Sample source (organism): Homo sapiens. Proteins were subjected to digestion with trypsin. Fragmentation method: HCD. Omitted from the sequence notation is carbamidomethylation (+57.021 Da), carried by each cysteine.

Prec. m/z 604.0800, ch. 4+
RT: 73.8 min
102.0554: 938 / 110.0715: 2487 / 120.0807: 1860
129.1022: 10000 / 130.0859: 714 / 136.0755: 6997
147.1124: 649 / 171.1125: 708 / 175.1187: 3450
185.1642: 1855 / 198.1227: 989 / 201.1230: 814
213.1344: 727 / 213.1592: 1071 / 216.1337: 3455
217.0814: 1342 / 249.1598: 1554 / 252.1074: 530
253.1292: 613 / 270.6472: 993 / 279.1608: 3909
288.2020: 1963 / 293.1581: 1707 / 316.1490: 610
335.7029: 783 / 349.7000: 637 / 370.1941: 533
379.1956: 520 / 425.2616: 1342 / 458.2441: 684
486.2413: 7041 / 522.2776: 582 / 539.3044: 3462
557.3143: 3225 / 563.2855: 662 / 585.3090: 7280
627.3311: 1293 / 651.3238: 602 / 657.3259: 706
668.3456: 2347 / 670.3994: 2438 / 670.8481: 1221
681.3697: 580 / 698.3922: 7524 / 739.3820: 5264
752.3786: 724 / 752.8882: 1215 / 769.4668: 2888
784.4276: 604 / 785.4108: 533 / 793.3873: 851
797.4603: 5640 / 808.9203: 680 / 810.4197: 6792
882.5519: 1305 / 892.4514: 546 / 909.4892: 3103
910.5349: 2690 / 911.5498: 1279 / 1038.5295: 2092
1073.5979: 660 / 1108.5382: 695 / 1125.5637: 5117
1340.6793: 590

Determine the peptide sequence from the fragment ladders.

Taking the precursor at m/z 604.0800 with its charge of 4+, we get a neutral mass of 2412.291 Da.

In the y series, reading runs from the C-terminus and begins at water plus a proton (19.018):
y1 175.1187: +156.1009 = R
y2 288.2020: +113.0833 = L/I
y3 425.2616: +137.0596 = H
y4 539.3044: +114.0428 = N
y5 668.3456: +129.0412 = E
y6 739.3820: +71.0364 = A
y7 810.4197: +71.0377 = A
y8 909.4892: +99.0695 = V
y9 1038.5295: +129.0403 = E
y10 1125.5637: +87.0342 = S
y12 1340.6793: +215.1156 = a gap (could be K + S, in either order)
From: last y ion; to: whole peptide (MH+); difference: 1072.62 = a gap, left open

b series, reading in from the N-terminus, initial value a proton (1.007):
b(n) 486.2413: +485.2340 = a gap, left open
b(n) 585.3090: +99.0677 = V
b(n) 698.3922: +113.0832 = L/I
b(n) 797.4603: +99.0681 = V
b(n) 1073.5979: +276.1376 = a gap (could be L/I + Y, in either order)

From these steps alone: [gap 485.2340]VLV[gap 276.1376][gap 215.1156]SEVAAENHLR. I and L are not distinguished.

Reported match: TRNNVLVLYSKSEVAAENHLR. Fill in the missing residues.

- TRNN: calculated 485.235, observed 485.2340
- LY: calculated 276.147, observed 276.1376
- SK: calculated 215.127, observed 215.1156
The peptide's calculated mass is 2412.287 Da.

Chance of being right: 0.99
Interpreted peaks: y1 +R (175.1187); y2 +L (288.2020); y3 +H (425.2616); y3 2+ (213.1344); y4 +N (539.3044); y5 +E (668.3456); y6 +A (739.3820); y6 2+ (370.1941); y7 +A (810.4197); y8 +V (909.4892); y9 +E (1038.5295); y10 +S (1125.5637); y10 2+ (563.2855); y11 2+ +K (627.3311); y12 +S (1340.6793); y12 2+ (670.8481); y13 2+ +Y (752.3786); y14 2+ +L (808.9203); y18 3+ (681.3697); b4 (486.2413); b5 +V (585.3090); b5 2+ (293.1581); b6 +L (698.3922); b6 2+ (349.7000); b7 +V (797.4603); b9 +LY (1073.5979); y4-NH3 (522.2776); y5-NH3 (651.3238); y7-NH3 (793.3873); y10-NH3 (1108.5382); a4 (458.2441); a5 (557.3143); a6 (670.3994); a7 (769.4668); internal VA (171.1125); internal VL-CO (185.1642); internal SK-H2O (198.1227); internal VL (213.1592); internal SK (216.1337); internal SE (217.0814); internal NH (252.1074); internal SEV (316.1490); internal YSK (379.1956); Imm-E (102.0554); Imm-H (110.0715); Imm-Y (136.0755)